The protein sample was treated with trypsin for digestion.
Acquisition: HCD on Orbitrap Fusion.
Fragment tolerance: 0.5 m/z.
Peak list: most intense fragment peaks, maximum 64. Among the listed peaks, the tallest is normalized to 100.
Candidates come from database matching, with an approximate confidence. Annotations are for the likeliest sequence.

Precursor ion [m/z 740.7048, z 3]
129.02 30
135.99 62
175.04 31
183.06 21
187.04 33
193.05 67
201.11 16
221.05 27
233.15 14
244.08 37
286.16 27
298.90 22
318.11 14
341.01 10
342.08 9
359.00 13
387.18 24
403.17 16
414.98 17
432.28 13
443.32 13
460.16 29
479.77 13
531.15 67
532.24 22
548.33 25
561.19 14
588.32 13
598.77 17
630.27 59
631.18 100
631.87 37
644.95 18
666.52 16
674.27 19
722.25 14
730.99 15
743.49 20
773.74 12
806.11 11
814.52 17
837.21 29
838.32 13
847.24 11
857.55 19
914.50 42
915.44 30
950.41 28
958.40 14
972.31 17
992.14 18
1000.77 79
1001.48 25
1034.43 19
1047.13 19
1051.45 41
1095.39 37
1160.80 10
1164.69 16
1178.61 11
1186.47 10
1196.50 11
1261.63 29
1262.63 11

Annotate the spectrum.
135.99 immonium Y, 175.04 y1, 193.05 a2, 221.05 b2, 403.17 y3, 460.16 y4, 531.15 y5, 532.24 y5 isotope, 630.27 y6, 644.95 b14-H2O^2, 743.49 y7, 814.52 y17^2, 847.24 b8-NH3, 857.55 y8, 914.50 y9 or y19^2, 972.31 y20^2, 1000.77 y21^2, 1034.43 b10, 1178.61 b12, 1186.47 y13

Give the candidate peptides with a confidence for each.
GYGDSLDRGIGSGAGNLVAGIDR
Match probability: 99%

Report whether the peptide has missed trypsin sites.
Yes, 1: after R8.

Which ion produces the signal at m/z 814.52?
The identity of the m/z 814.52 peak is y17^2: the last 17 residues (DRGIGSGAGNLVAGIDR), charge 2+.

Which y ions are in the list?
y1, y3, y4, y5, y6, y7, y8, y13, y17, y20 and y21.

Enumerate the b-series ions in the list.
b2, b10 and b12.